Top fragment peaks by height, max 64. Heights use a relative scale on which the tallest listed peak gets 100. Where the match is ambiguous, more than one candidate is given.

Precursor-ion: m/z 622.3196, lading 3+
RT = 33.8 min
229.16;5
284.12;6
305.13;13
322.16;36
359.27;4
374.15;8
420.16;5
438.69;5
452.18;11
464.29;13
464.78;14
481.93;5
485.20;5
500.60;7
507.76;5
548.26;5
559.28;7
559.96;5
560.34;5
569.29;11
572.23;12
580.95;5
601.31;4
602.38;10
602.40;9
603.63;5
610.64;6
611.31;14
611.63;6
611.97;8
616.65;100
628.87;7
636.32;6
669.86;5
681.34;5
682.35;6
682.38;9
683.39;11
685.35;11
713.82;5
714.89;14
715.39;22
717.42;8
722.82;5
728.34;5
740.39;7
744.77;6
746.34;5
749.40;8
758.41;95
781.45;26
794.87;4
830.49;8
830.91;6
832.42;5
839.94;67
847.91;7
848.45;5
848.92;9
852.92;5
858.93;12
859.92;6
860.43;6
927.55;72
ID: WYSGDNSKPIDKN(+0.98)LVK (fairly high, 95%)
Modifications: deamidation on N13
Formula: C84H129N21O27
Intensity explained: 60%
Backbone bonds with an ion: 10 of 15
Protein match: NADP-dependent oxidoreductase domain-containing protein (EDS130_LOCUS8084, A0A813X9M3)
Protein positions: 25-40
Residues the ladder does not order: G4-D5, N6-K8, K12-N13, L14-V15
Interpreted peaks: 359.27: y3, 602.38: y5, 717.42: y6, 830.49: y7, 927.55: y8, 464.29: y8(2+), 628.87: y11(2+), 714.89: y13(2+), 758.41: y14(2+), 839.94: y15(2+), 859.92: b15(2+), 229.16: y2-NH3, 749.40: y14-H2O(2+), 322.16: a2, 616.65: prec-NH3(3+), 569.29: int(PIDKN(+0.98)), 682.38: int(PIDKN(+0.98)L), 715.39: y13(2+) iso1

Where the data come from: This one is from Adineta vaga. Recorded for this sample: material: whole animal soluble protein extract. Protease used: trypsin. Instrument used: timsTOF Pro.